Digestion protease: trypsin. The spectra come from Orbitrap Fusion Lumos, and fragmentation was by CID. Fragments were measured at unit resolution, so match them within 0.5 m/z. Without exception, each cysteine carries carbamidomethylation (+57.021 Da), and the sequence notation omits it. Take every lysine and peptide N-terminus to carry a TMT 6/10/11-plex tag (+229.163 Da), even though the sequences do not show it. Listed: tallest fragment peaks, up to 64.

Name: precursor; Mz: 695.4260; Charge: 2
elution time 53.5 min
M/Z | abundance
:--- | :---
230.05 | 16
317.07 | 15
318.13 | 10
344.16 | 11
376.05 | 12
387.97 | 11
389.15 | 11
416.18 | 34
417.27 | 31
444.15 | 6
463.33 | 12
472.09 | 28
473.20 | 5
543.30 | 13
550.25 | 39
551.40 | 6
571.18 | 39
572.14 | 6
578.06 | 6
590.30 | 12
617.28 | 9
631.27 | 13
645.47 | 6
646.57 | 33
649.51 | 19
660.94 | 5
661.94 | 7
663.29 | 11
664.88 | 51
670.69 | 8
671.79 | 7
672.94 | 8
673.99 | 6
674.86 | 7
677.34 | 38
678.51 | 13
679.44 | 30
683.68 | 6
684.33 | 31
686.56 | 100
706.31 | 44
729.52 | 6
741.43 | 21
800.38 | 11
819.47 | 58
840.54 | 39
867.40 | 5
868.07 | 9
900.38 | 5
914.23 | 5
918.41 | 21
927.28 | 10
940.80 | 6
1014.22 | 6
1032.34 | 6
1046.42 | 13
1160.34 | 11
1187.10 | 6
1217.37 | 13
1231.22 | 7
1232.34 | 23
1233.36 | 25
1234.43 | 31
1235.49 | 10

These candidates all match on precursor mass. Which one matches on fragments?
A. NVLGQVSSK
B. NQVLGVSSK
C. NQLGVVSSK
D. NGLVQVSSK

B

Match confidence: 99%
Fragment annotation: 344.16: b1; 376.05: y1; 444.15: a2; 463.33: y2; 472.09: b2; 473.20: b2 iso1; 543.30: a3; 550.25: y3; 551.40: y3 iso1; 571.18: b3; 572.14: b3 iso1; 631.27: y4-H2O; 649.51: y4; 684.33: b4; 686.56: precursor-H2O²⁺; 706.31: y5; 741.43: b5; 819.47: y6; 840.54: b6; 900.38: y7-H2O; 918.41: y7; 927.28: b7; 1046.42: y8